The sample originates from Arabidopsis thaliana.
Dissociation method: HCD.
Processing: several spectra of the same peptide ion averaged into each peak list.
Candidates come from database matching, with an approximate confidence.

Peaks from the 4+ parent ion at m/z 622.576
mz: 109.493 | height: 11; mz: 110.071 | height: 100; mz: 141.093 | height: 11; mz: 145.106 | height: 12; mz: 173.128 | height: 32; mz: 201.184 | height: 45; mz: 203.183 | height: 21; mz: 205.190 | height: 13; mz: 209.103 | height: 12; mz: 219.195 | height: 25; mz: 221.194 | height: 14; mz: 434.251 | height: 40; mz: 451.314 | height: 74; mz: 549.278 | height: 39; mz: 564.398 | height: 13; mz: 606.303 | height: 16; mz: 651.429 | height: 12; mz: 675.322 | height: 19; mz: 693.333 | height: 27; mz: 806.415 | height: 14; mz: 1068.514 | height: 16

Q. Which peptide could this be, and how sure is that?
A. (+304.21)-EN(+0.98)GSLFDVAHMC(+57.02)GLSLK(+304.21)
Certainty: 99%
Alternative assignments: none found

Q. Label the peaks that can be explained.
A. 110.07 immonium H, 209.10 int AH, 434.25 b1, 451.31 y1, 549.28 b2, 564.40 y2, 606.30 b3, 651.43 y3, 675.32 b4-H2O, 693.33 b4, 806.42 b5, 1068.51 b7

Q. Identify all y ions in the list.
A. y1, y2 and y3.

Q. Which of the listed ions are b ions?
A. b1, b2, b3, b4, b5 and b7.

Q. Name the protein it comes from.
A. Aminomethyltransferase, mitochondrial (GDCST, O65396), residues 77 to 93.